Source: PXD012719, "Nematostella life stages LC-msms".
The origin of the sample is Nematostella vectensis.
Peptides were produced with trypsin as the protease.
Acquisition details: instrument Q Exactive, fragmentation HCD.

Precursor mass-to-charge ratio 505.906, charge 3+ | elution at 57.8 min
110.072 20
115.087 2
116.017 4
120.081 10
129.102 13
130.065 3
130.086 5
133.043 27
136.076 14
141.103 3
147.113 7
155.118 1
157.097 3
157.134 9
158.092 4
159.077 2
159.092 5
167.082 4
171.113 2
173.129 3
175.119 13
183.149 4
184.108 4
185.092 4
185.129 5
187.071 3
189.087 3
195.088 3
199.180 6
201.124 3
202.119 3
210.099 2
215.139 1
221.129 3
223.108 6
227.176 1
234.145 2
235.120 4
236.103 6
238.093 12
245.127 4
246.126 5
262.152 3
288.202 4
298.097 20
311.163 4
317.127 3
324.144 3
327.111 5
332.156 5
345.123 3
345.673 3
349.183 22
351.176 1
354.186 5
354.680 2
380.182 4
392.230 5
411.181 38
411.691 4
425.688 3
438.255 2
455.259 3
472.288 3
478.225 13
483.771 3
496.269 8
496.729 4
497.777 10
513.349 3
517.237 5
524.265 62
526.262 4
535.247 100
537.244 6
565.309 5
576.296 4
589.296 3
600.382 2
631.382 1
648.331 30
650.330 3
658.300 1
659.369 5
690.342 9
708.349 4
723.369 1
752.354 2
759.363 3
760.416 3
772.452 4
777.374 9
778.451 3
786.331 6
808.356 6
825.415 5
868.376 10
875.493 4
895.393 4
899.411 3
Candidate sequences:
1. C(cam)HLIPSC(cam)LGESSR (0.99)
Formula: C61H102N20O21S2 | Matched intensity: 62% | Bond coverage: 11 of 12 | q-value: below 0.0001 | From protein: NACHT domain-containing protein (NEMVEDRAFT_v1g94204, A7RUS0) | Measured neutral mass: 1514.696 Da | Order not shown by the fragments: C1-H2
Annotated peaks:
ion	m/z
y5	535.247
b4	524.265
b3	411.181
y6	648.331
a1	133.043
y3	349.183
b2	298.097
Imm-H	110.072
y4	478.225
y1	175.119
b7	868.376
b6-H2O	690.342
a4	496.269
y7	808.356
internal LI-CO	199.180
y5-H2O	517.237
y3-NH3	332.156
internal PSC(cam)-H2O	327.111
b5²⁺	311.163
y8	895.393
y2-NH3	245.127
y9²⁺	496.729
internal PS-H2O	167.082
y1-NH3	158.092
b6	708.349
internal PS	185.092
internal PSC(cam)	345.123
internal PS-CO	157.097
b6-H2O²⁺	345.673
y2	262.152
b7-H2O²⁺	425.688
internal GE	187.071
internal LG	171.113
internal GE-CO	159.077
b6²⁺	354.680
internal LI	227.176